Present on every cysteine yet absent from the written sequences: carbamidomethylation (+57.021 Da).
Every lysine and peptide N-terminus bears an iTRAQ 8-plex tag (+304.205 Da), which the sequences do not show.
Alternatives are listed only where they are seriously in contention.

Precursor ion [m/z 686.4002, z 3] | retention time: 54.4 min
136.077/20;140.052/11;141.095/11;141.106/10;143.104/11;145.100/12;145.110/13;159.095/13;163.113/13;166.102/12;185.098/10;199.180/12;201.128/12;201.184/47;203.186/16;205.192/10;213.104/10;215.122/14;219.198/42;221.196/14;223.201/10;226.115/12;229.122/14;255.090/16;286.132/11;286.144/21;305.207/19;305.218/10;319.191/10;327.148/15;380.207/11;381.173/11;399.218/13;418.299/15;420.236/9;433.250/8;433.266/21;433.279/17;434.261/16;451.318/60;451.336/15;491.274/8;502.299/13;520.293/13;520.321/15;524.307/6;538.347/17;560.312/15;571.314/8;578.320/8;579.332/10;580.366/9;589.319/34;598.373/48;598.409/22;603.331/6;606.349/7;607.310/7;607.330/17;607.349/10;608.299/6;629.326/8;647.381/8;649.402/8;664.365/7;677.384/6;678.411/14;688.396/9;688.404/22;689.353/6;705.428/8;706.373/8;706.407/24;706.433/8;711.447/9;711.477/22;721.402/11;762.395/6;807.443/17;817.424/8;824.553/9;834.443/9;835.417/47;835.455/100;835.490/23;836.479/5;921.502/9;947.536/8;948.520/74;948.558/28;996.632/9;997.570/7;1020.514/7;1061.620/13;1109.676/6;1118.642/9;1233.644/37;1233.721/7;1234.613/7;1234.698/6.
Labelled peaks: [(835.455, "b5+"), (948.520, "b6+"), (451.318, "y1+"), (1233.644, "b9+"), (589.319, "b3-H2O+"), (706.407, "b4+"), (711.477, "y3+"), (433.266, "b1+"), (607.330, "b3+"), (678.411, "a4+"), (502.299, "b2-H2O+"), (1061.620, "b7+"), (579.332, "a3+"), (1118.642, "b8+"), (824.553, "y4+"), (688.396, "b4-H2O+"), (817.424, "b5-H2O+"), (1109.676, "y7+")]
Best match: QSSVELLGDLLFK (99%)
Modified residues: only the fixed ones
Molecular formula: C80[13C]14H157N21[15N]2O27
Monoisotopic mass: 2056.2030 Da
Precursor mass error: -11.7 ppm
Intensity explained: 31%
Cleavages seen: 10 of 12
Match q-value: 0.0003

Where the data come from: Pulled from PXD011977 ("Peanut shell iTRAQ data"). Organism: Arachis hypogaea. Recorded for this sample: run type: fraction series; material: shell; extract: high-pH reversed-phase peptide fraction; itraq channels: mixed treatment conditions. Protease used: trypsin. Acquired on TripleTOF 5600.